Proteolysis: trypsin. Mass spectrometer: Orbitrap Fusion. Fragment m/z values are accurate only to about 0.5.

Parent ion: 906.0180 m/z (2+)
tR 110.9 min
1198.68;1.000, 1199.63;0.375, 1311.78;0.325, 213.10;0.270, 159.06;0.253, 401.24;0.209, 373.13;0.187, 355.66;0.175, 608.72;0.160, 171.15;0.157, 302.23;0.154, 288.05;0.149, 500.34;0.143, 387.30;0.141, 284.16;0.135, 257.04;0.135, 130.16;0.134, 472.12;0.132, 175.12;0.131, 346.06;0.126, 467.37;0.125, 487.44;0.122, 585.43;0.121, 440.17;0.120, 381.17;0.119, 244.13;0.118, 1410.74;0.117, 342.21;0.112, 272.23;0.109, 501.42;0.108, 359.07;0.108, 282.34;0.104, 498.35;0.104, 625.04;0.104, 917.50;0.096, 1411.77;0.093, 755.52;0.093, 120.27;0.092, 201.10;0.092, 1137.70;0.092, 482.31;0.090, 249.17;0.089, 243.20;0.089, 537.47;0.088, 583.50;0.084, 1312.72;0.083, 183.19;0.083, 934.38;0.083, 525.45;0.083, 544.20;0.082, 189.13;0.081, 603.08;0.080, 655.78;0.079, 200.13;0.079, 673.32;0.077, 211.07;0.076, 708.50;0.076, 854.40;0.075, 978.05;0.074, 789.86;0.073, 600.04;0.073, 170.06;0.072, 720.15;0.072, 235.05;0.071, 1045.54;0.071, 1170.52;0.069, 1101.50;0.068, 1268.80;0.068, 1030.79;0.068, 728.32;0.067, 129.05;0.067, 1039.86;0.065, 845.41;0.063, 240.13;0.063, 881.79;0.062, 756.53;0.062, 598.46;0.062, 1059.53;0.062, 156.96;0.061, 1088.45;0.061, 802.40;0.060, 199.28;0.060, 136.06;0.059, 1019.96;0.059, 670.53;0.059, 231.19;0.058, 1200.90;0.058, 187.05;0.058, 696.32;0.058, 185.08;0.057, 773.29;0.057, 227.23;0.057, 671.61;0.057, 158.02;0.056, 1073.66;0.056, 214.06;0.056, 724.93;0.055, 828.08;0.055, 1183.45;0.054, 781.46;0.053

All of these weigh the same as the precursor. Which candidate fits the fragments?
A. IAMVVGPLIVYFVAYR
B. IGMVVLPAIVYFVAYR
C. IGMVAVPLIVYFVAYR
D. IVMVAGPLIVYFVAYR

B, which is IGMVVLPAIVYFVAYR. Compare the matched b and y ions: 6 for A, 15 for B, 12 for C and 6 for D.

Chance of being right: 0.99
Assigned peaks: 1198.68 (y10) | 1199.63 (y10 iso1) | 1311.78 (y11) | 401.24 (b4) | 171.15 (b2) | 302.23 (b3) | 500.34 (b5) | 284.16 (b3-H2O) | 175.12 (y1) | 585.43 (a6) | 1410.74 (y12) | 917.50 (y7) | 1411.77 (y12 iso1) | 755.52 (y13 2+) | 482.31 (b5-H2O) | 1312.72 (y11 iso1) | 600.04 (y10 2+) | 136.06 (immonium Y) | 781.46 (b8)